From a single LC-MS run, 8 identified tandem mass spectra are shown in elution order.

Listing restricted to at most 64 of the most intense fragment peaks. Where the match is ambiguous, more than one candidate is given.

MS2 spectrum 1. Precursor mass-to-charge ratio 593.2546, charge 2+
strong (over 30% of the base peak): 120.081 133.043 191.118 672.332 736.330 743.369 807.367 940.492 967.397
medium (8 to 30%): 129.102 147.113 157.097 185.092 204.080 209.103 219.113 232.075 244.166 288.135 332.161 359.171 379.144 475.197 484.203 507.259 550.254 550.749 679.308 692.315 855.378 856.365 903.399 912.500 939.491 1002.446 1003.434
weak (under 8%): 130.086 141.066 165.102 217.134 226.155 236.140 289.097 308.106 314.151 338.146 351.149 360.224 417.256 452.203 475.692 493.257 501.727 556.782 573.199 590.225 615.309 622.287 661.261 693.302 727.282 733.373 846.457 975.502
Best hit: AFC(cam)AGGDM(ox)NVK
Conf.: high, 99%
Molecular formula: C48H76N14O17S2
Intensity explained: 67%
Observed mass: 1184.495 Da
Fragment matches:
immonium F 120.081
y1-H2O 129.102
y1-NH3 130.086
immonium C(cam) 133.043
y1 147.113
a2 191.118
int(C(cam)A-CO) 204.080
b2 219.113
int(C(cam)A) 232.075
int(C(cam)AG) 289.097
int(FC(cam)) 308.106
a3 351.149
y3 360.224
b3 379.144
y9-CH4SO 2+ 452.203
y9-H2O 2+ 475.197
y9-NH3 2+ 475.692
y9 2+ 484.203
y4 507.259
y6-CH4SO 615.309
y5 622.287
y7-CH4SO 672.332
y6 679.308
y7 736.330
y8-CH4SO 743.369
y8 807.367
y9-CH4SO 903.399
y9 967.397

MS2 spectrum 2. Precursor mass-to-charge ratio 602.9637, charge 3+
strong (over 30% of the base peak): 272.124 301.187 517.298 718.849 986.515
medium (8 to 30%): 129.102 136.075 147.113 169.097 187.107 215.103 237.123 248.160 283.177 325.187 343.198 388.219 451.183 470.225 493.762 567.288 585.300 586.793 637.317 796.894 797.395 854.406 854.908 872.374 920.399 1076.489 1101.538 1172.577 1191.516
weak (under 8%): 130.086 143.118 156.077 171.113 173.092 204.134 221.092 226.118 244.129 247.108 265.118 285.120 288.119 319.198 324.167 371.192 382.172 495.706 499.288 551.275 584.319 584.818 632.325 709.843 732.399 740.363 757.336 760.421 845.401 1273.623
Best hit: VDGVYTADPEKDPTATK
Conf.: high, 99%
Molecular formula: C78H123N19O30
Intensity explained: 77%
Observed mass: 1805.869 Da
Fragment matches:
y1-H2O 129.102
y1-NH3 130.086
immonium Y 136.075
y1 147.113
int(TA) 173.092
a2 187.107
b2 215.103
int(YT-CO) 237.123
a3 244.129
int(YT-H2O) 247.108
y2 248.160
int(YT) 265.118
b3 272.124
int(TAD) 288.119
y3-H2O 301.187
y3 319.198
a4 343.198
b4 371.192
int(YTAD) 451.183
int(DPEK) 470.225
y9 2+ 493.762
y5-H2O 499.288
y5 517.298
y10 2+ 551.275
y11 2+ 586.793
y6 632.325
y12 2+ 637.317
y13-H2O 2+ 709.843
y13 2+ 718.849
y7 760.421
y15 2+ 796.894
y15 2+ 13C 797.395
y16-H2O 2+ 845.401
y16 2+ 854.406
y16 2+ 13C 854.908
y9 986.515
y10 1101.538
y11 1172.577
y12 1273.623

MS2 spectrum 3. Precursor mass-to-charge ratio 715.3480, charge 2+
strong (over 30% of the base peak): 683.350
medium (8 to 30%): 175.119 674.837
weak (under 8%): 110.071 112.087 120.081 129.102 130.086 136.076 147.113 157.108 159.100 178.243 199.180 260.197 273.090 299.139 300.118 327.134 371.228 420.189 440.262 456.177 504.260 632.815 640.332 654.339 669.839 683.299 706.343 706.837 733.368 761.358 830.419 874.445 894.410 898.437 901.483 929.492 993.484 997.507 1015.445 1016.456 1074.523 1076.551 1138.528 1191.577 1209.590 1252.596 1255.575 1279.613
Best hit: RM(ox)EVYAQVFDR
Conf.: fairly high, 90%
Molecular formula: C62H96N18O19S
Intensity explained: 66%
Observed mass: 1428.681 Da
Fragment matches:
immonium R-NH3 112.087
immonium F 120.081
immonium Y 136.076
y1-H2O 157.108
y1 175.119
y3-NH3 420.189
parent-CH4SO 2+ 683.350
parent-H2O 2+ 706.343
parent-NH3 2+ 706.837
b7-CH4SO 830.419
b7 894.410
y7 898.437
b8 993.484
y8 997.507
b9-CH4SO 1076.551
b10-CH4SO 1191.577
y10-CH4SO 1209.590
b10 1255.575

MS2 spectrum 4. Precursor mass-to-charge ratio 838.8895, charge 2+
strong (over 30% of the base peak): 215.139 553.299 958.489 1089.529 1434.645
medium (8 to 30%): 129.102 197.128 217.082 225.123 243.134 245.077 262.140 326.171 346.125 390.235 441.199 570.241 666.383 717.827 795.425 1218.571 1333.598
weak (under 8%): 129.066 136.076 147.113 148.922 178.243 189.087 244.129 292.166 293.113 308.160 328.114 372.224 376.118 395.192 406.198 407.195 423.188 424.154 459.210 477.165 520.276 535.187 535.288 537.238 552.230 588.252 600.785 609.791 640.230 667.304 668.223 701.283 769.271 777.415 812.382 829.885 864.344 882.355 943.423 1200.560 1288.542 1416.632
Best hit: EITDEMYELYKDK
Conf.: high, 99%
Molecular formula: C74H113N15O27S
Intensity explained: 90%
Observed mass: 1675.764 Da
Fragment matches:
y1-H2O 129.102
immonium Y 136.076
y1 147.113
int(TD-CO) 189.087
a2 215.139
int(TD) 217.082
b2-H2O 225.123
b2 243.134
y2-H2O 244.129
int(DE) 245.077
y2 262.140
int(YK) 292.166
int(YE) 293.113
b3-H2O 326.171
int(TDE-H2O) 328.114
int(TDE) 346.125
y3-H2O 372.224
int(DEM) 376.118
y3 390.235
int(YEL) 406.198
int(YKD) 407.195
int(EMY) 424.154
b4-H2O 441.199
b4 459.210
int(TDEM) 477.165
int(LYKD) 520.276
y4-H2O 535.288
int(MYEL) 537.238
y4 553.299
b5-H2O 570.241
b5 588.252
y9-H2O 2+ 600.785
y9 2+ 609.791
y5 666.383
y10 2+ 667.304
b6-H2O 701.283
y11 2+ 717.827
y6-H2O 777.415
y6 795.425
parent-H2O 2+ 829.885
b7-H2O 864.344
b7 882.355
y7 958.489
y8 1089.529
y9-H2O 1200.560
y9 1218.571
y10 1333.598
y11-H2O 1416.632
y11 1434.645

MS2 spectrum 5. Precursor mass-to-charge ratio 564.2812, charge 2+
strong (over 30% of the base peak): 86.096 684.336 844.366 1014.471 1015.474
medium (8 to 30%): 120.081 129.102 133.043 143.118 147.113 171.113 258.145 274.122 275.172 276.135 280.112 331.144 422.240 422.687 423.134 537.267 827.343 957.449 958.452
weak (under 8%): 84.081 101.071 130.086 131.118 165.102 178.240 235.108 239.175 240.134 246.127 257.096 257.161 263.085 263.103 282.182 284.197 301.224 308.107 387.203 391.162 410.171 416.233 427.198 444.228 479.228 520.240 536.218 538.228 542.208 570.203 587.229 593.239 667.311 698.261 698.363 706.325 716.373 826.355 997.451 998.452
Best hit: LGIC(cam)FDFQK
Conf.: high, 99%
Molecular formula: C52H78N12O14S
Intensity explained: 92%
Observed mass: 1126.548 Da
Fragment matches:
immonium K-NH3 84.081
immonium L/I 86.096
immonium Q 101.071
immonium F 120.081
y1-H2O 129.102
y1-NH3 130.086
immonium C(cam) 133.043
a2 143.118
y1 147.113
b2 171.113
int(FD-CO) 235.108
int(IC(cam)-CO) 246.127
y2-H2O 257.161
y2-NH3 258.145
int(FD) 263.103
int(IC(cam)) 274.122
y2 275.172
int(FQ) 276.135
int(C(cam)F-CO) 280.112
b3 284.197
int(C(cam)F) 308.107
int(GIC(cam)) 331.144
int(DFQ) 391.162
int(FDF) 410.171
a4 416.233
y3 422.240
y6 2+ 422.687
int(C(cam)FD) 423.134
b4 444.228
y7 2+ 479.228
y4-NH3 520.240
int(IC(cam)FD) 536.218
y4 537.267
int(FDFQ) 538.228
int(C(cam)FDF) 570.203
y5-NH3 667.311
y5 684.336
b6 706.325
y6-H2O 826.355
y6-NH3 827.343
y6 844.366
y7 957.449
y7 13C 958.452
y8-NH3 997.451
y8-NH3 13C 998.452
y8 1014.471
y8 13C 1015.474

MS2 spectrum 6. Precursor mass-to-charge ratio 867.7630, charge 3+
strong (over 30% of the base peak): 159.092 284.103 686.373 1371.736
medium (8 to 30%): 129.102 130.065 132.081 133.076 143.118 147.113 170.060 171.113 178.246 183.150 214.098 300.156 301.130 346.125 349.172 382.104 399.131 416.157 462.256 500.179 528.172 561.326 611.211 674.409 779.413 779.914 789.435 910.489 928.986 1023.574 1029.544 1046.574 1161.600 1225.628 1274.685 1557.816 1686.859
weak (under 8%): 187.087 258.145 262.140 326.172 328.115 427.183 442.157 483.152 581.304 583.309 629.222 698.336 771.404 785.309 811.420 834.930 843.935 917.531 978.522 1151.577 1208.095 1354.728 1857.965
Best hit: WNDETVGIEWPIDEKDIVISDK
Conf.: high, 99%
Molecular formula: C117H177N27O40
Intensity explained: 76%
Observed mass: 2600.267 Da
Fragment matches:
y1-H2O 129.102
int(GI-CO) 143.118
y1 147.113
immonium W 159.092
int(GI) 171.113
int(EK) 258.145
y2 262.140
b2-NH3 284.103
int(GIE) 300.156
b2 301.130
int(PID) 326.172
int(DET-H2O) 328.115
int(DET) 346.125
y3 349.172
b3-NH3 399.131
b3 416.157
y4 462.256
b4-NH3 528.172
y5 561.326
y10 2+ 581.304
int(PIDEK) 583.309
b5-NH3 629.222
y6 674.409
y12 2+ 686.373
int(PIDEKD) 698.336
y13 2+ 779.413
y13 2+ 13C 779.914
b7-NH3 785.309
y7 789.435
y14-H2O 2+ 834.930
y14 2+ 843.935
y8 917.531
y16 2+ 928.986
y17 2+ 978.522
y9-NH3 1029.544
y9 1046.574
y10 1161.600
y21 2+ 1208.095
y11 1274.685
y12 1371.736
y13 1557.816
y14 1686.859

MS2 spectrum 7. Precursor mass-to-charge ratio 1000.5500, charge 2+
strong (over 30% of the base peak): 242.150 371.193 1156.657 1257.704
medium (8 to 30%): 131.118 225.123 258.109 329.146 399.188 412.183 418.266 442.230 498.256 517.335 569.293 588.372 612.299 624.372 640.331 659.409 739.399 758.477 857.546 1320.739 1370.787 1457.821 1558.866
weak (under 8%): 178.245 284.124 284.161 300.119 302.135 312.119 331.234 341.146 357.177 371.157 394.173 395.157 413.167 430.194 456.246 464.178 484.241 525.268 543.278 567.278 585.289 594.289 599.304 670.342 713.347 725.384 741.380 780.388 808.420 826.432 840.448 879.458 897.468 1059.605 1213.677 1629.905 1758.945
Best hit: IQEATSLTPSDVVAAVSALK
Conf.: high, 99%
Molecular formula: C87H150N22O31
Intensity explained: 72%
Observed mass: 1999.085 Da
Fragment matches:
b2-NH3 225.123
b2 242.150
int(QE) 258.109
int(EAT-H2O) 284.124
int(PSD) 300.119
int(EAT) 302.135
int(QEA) 329.146
y3 331.234
b3 371.193
int(PSDV) 399.188
y4 418.266
int(QEAT) 430.194
b4 442.230
int(PSDVV) 498.256
y5 517.335
b5-H2O 525.268
b5 543.278
int(PSDVVA) 569.293
y6 588.372
b6-H2O 612.299
y7 659.409
b7-H2O 725.384
y8 758.477
b8-H2O 826.432
y9 857.546
y11 1059.605
y12 1156.657
y13 1257.704
y14 1370.787
y15 1457.821
y16 1558.866
y17 1629.905
y18 1758.945

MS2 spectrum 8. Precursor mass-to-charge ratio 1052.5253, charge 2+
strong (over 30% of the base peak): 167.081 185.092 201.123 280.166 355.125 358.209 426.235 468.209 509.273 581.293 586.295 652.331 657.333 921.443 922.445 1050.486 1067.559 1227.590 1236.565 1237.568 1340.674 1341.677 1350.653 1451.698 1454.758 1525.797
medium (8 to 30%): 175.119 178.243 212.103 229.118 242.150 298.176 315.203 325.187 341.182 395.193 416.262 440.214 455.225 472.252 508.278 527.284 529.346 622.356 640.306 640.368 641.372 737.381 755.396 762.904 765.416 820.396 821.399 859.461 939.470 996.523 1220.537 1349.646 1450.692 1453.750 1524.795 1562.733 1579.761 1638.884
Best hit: DIPSLQTLWETYANNPNK
Conf.: high, 99%
Molecular formula: C94H142N24O31
Intensity explained: 31%
Observed mass: 2103.036 Da
Fragment matches:
a2 201.123
b2 229.118
a3 298.176
y3-NH3 341.182
y3 358.209
b4-H2O 395.193
int(PSLQ) 426.235
y4-NH3 455.225
y4 472.252
b5-H2O 508.278
int(PSLQT) 527.284
y5 586.295
y6-NH3 640.306
int(PSLQTL) 640.368
y6 657.333
b7-H2O 737.381
b7 755.396
y7 820.396
y8 921.443
y8 13C 922.445
y9 1050.486
y10 1236.565
y11 1349.646
y12 1450.692

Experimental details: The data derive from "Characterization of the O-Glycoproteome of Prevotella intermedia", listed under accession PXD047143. Derived from Prevotella intermedia ATCC 25611 = DSM 20706. Recorded for this sample: strain: ATCC 25611. Enzyme: trypsin. The mass spectrometer used was Orbitrap Fusion Lumos, with HCD as the fragmentation method.